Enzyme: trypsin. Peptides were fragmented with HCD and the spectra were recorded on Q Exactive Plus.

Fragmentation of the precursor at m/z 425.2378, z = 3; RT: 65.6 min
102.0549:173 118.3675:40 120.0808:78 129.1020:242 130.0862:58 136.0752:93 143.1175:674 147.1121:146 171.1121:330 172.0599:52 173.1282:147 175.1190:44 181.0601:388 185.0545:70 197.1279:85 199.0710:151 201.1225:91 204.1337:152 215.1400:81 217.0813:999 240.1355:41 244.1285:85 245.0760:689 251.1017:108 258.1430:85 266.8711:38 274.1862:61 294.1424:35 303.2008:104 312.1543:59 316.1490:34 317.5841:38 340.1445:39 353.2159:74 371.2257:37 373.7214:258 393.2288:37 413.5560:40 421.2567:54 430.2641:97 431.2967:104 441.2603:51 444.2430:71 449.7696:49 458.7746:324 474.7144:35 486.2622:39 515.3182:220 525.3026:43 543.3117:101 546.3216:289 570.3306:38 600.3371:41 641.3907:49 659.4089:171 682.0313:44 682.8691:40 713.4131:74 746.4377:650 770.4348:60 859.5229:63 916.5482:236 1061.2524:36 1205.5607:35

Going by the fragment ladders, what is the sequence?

Taking the precursor at m/z 425.2378 with its charge of 3+, we get a neutral mass of 1272.692 Da.

Start at 19.018 (water plus a proton) and follow the y series from the C-terminus:
y1 147.1121: +128.0943 = K
y2 204.1337: +57.0216 = G
y3 303.2008: +99.0671 = V
y4 431.2967: +128.0959 = K
y5 546.3216: +115.0249 = D
y6 659.4089: +113.0873 = L/I
y7 746.4377: +87.0288 = S
y8 859.5229: +113.0852 = L/I
y9 916.5482: +57.0253 = G
Step from the final y ion to the whole peptide (MH+): 357.15 = an unresolved gap

What the steps support is <gap 357.15>GLSLDKVGK; they leave the rest open. L = Leu or Ile.

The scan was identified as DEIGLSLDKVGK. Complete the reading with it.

DEI weighs 357.154, for the gap of 357.15.
Total: 1272.693 Da calculated, 1272.692 Da from the precursor.

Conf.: 99%
Peak annotations:
y1 147.1121
y2 204.1337
y3 303.2008
y4 431.2967
y5 546.3216
y6 659.4089
y7 746.4377
y7^2 373.7214
y8 859.5229
y8^2 430.2641
y9 916.5482
y9^2 458.7746
y10^2 515.3182
b2 245.0760
y1-18 129.1020
y1-17 130.0862
y6-18 641.3907
y8-18^2 421.2567
y9-18^2 449.7696
b3-18 340.1445
a2 217.0813
int(IG-28) 143.1175
int(IG) 171.1121
int(LS-28) 173.1282
int(LS) 201.1225
int(GLS-18) 240.1355
int(DK) 244.1285
int(GLS) 258.1430
int(SLD) 316.1490
int(IGLS) 371.2257
int(SLDK) 444.2430
E immonium 102.0549